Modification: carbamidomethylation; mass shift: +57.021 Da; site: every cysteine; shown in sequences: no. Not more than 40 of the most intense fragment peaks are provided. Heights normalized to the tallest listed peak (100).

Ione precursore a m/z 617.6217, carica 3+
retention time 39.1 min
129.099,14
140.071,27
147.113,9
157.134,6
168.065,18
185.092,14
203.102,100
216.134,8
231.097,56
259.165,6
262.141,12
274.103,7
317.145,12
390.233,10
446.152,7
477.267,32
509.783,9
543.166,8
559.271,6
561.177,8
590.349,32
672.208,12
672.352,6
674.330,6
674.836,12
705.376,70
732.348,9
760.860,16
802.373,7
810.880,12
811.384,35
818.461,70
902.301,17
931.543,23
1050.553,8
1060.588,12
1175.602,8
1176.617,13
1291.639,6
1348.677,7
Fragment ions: 147.113: y(1), 203.102: a(2), 216.134: internal-SK, 231.097: b(2), 262.141: y(2), 274.103: internal-TGD, 390.233: y(3), 477.267: y(4), 590.349: y(5), 674.330: y(12)^2+, 705.376: y(6), 802.373: y(15)-NH3^2+, 810.880: y(15)^2+, 818.461: y(7), 902.301: b(9)-H2O, 931.543: y(8), 1060.588: y(9), 1175.602: y(10)
First choice: TETGDGDDEIIDLSKDK
ID confidence: 99%
PTMs: none
Theoretical neutral mass: 1849.8429 Da
Precursor mass error: +0.2 ppm
Bonds covered: 12 of 16
Measured neutral mass: 1849.843 Da
Residues whose order the peaks leave open: T1-E2, T3-D5, G6-D7

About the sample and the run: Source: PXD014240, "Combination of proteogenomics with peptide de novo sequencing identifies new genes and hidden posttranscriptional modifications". The sample was taken from Sordaria macrospora. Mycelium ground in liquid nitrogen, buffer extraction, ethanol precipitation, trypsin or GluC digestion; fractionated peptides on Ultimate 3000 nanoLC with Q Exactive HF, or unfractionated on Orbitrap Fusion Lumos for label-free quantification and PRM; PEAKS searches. Recorded for this sample: strain: R19027 (wild type); genotype: wild type; genome: PRJNA391581; material: mycelium; time: 7 days; medium: BMM liquid medium; method: trypsin digestion, pH 8. The proteins underwent trypsin digestion.